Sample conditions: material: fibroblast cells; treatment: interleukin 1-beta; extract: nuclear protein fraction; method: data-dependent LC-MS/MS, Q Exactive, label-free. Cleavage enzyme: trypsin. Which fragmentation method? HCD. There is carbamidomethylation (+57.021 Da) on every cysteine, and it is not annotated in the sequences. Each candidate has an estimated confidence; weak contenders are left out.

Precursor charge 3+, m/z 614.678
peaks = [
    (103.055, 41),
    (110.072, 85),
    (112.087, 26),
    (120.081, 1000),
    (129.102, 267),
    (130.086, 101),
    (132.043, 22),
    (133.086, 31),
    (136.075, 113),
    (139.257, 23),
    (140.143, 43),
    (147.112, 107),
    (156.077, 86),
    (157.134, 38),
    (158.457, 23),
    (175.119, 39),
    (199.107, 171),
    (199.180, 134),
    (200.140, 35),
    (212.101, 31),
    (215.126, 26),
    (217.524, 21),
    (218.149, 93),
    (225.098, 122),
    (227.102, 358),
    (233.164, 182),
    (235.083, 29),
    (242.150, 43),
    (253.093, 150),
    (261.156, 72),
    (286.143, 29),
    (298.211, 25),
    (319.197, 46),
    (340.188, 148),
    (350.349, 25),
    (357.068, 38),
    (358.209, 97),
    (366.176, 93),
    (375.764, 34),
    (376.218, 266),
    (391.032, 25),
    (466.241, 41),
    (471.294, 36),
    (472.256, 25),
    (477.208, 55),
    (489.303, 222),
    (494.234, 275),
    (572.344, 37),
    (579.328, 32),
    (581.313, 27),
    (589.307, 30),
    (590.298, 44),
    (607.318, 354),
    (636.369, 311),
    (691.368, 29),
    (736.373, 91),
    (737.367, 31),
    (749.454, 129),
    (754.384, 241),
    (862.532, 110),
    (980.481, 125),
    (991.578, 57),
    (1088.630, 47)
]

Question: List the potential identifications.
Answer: N(deam)HLQLFPELLFLGTAK (99%)

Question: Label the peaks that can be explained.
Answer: 147.112: y1; 218.149: y2; 319.197: y3; 376.218: y4; 489.303: y5; 636.369: y6; 749.454: y7; 862.532: y8; 991.578: y9; 1088.630: y10; 253.093: b2; 366.176: b3; 494.234: b4; 607.318: b5; 754.384: b6; 980.481: b8; 129.102: y1-H2O; 130.086: y1-NH3; 200.140: y2-H2O; 358.209: y4-H2O; 471.294: y5-H2O; 235.083: b2-H2O; 477.208: b4-NH3; 589.307: b5-H2O; 590.298: b5-NH3; 736.373: b6-H2O; 225.098: a2; 466.241: a4; 579.328: a5; 199.107: internal PE-CO; 227.102: internal PE; 242.150: internal LQ; 340.188: internal PEL; 110.072: immonium H; 120.081: immonium F

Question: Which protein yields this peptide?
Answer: Slit homolog 2 protein (SLIT2, O94813), residues 113 to 128.